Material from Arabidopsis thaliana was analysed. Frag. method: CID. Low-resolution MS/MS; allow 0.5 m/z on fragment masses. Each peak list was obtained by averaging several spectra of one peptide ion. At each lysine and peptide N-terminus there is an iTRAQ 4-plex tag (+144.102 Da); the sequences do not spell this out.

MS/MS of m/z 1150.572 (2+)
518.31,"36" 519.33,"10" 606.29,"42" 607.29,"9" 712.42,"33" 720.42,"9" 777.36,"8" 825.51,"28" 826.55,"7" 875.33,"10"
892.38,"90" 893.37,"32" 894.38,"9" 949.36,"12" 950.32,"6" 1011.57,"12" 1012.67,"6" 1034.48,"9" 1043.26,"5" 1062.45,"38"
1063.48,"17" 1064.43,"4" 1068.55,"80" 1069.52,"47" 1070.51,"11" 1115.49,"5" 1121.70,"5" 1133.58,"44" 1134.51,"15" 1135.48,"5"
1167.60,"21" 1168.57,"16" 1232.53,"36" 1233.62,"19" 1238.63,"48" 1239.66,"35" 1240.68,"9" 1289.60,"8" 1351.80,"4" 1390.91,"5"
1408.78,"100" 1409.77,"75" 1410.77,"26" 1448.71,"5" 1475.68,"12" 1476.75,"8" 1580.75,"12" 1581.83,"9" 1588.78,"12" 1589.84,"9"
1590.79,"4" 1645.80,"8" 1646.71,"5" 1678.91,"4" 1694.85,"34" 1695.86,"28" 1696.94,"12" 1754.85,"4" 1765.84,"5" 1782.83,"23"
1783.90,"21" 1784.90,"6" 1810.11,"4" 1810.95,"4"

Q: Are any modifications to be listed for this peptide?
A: No modification to report.

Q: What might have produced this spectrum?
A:
1) AGSMDNGDGIAVGWLGHPVFR (prob. 0.99)

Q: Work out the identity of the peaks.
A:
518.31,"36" [y4] 519.33,"10" [y4 13C] 606.29,"42" [b5] 607.29,"9" [b5 13C] 712.42,"33" [y6] 720.42,"9" [b6] 777.36,"8" [b7] 825.51,"28" [y7] 826.55,"7" [y7 13C] 875.33,"10" [b8-NH3]
892.38,"90" [b8] 893.37,"32" [b8 13C] 894.38,"9" [?] 949.36,"12" [b9] 950.32,"6" [b9 13C] 1011.57,"12" [y8] 1012.67,"6" [y8 13C] 1034.48,"9" [a10 or y20-H2O++] 1043.26,"5" [y20++] 1062.45,"38" [b10]
1063.48,"17" [b10 13C] 1064.43,"4" [?] 1068.55,"80" [y9] 1069.52,"47" [y9 13C] 1070.51,"11" [?] 1115.49,"5" [b11-H2O] 1121.70,"5" [?] 1133.58,"44" [b11] 1134.51,"15" [b11 13C] 1135.48,"5" [?]
1167.60,"21" [y10] 1168.57,"16" [y10 13C] 1232.53,"36" [b12] 1233.62,"19" [b12 13C] 1238.63,"48" [y11] 1239.66,"35" [y11 13C] 1240.68,"9" [?] 1289.60,"8" [b13] 1351.80,"4" [y12] 1390.91,"5" [?]
1408.78,"100" [y13] 1409.77,"75" [y13 13C] 1410.77,"26" [?] 1448.71,"5" [?] 1475.68,"12" [b14] 1476.75,"8" [b14 13C] 1580.75,"12" [y15] 1581.83,"9" [y15 13C] 1588.78,"12" [b15] 1589.84,"9" [b15 13C]
1590.79,"4" [?] 1645.80,"8" [b16] 1646.71,"5" [b16 13C] 1678.91,"4" [?] 1694.85,"34" [y16] 1695.86,"28" [y16 13C] 1696.94,"12" [?] 1754.85,"4" [a17] 1765.84,"5" [b17-NH3] 1782.83,"23" [b17]
1783.90,"21" [b17 13C] 1784.90,"6" [?] 1810.11,"4" [?] 1810.95,"4" [?]